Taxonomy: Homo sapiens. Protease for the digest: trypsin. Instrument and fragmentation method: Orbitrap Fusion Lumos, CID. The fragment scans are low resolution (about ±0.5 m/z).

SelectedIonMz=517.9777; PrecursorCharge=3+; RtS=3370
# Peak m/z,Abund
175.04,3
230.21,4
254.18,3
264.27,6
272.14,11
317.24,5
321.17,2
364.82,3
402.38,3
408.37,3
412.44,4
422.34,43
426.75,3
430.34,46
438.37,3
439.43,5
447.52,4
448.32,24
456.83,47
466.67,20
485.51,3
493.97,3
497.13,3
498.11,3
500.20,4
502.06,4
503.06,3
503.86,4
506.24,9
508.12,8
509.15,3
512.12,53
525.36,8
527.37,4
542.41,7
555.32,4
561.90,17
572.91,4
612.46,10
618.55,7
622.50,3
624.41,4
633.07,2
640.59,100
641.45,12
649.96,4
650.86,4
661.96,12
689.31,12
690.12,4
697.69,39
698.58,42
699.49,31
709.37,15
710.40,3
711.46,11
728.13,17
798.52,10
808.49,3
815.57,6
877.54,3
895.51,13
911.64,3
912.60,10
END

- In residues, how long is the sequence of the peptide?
  A total of 12 residues.

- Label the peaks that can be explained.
  175.04 = y1+, 254.18 = y2-H2O+, 272.14 = y2+, 317.24 = b1+, 364.82 = y6++, 402.38 = a2+, 408.37 = y7++, 430.34 = b2+, 506.24 = b8++, 512.12 = precursor-H2O+++, 525.36 = y4-NH3+, 527.37 = b3+, 542.41 = y4+, 561.90 = y10++, 612.46 = a4+, 618.55 = y11++, 622.50 = b4-H2O+, 624.41 = y5-NH3+, 640.59 = b4+, 689.31 = b11++, 711.46 = y6-NH3+, 798.52 = y7-NH3+, 815.57 = y7+, 895.51 = y8-NH3+, 911.64 = b7+, 912.60 = y8+

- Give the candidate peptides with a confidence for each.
  [TMT6plex]-SLPLPSSVNRPR
How sure: secure, 99%
Next best: none close

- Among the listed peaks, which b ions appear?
  b1, b2, b3, b4, b7, b8 and b11.

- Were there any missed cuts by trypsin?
  Zero.

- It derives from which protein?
  Centromere protein M (CENPM, Q9NSP4), residues 51 to 62.